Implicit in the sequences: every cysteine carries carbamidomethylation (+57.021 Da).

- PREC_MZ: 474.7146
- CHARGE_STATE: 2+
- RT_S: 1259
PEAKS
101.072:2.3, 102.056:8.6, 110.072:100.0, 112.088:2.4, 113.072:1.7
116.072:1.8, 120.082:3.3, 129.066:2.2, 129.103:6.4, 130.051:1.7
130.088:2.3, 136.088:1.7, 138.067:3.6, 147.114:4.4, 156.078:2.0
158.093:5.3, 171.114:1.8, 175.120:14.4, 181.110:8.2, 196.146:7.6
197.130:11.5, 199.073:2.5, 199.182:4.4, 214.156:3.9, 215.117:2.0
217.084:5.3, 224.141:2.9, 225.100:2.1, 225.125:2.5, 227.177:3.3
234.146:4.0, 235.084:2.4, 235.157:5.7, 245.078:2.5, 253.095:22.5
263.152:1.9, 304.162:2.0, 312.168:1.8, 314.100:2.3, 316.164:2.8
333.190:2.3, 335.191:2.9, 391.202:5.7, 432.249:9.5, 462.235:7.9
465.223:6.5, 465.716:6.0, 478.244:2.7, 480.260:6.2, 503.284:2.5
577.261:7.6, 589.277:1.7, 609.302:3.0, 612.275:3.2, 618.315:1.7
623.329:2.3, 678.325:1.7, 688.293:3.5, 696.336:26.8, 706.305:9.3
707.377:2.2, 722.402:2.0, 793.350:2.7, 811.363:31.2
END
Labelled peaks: y1 +R = 175.120, y3 +TG = 333.190, y4 +F = 480.260, y5 +E = 609.302, y6 +S = 696.336, y7 +D = 811.363, b2 +HD = 253.095, y1-17 = 158.093, y2-17 = 215.117, y3-17 = 316.164, y6-18 = 678.325, y7-18 = 793.350, b2-18 = 235.084, a2 = 225.100, internal SE-18 = 199.073, internal SE = 217.084, imm. E = 102.056, imm. H = 110.072, imm. R-17 = 112.088, imm. F = 120.082
Candidates, best first:
1. HDSEFTGR (confident, 99%)
Elemental formula: C39H57N13O15; Precursor error: +5.2 ppm; Explained intensity: 59%; Backbone bonds with an ion: 6 of 7; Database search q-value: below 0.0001; Organism: Candida albicans; Precursor neutral mass: 947.415 Da; Residues whose order the peaks leave open: T6-G7

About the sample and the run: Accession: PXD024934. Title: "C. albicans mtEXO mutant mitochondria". The biological source of the sample is Candida albicans. Conditions of this sample: material: isolated mitochondria; extract: FASP trypsin digest. The protein sample was treated with trypsin for digestion. Fragmentation by HCD; spectra measured on LTQ Orbitrap Elite.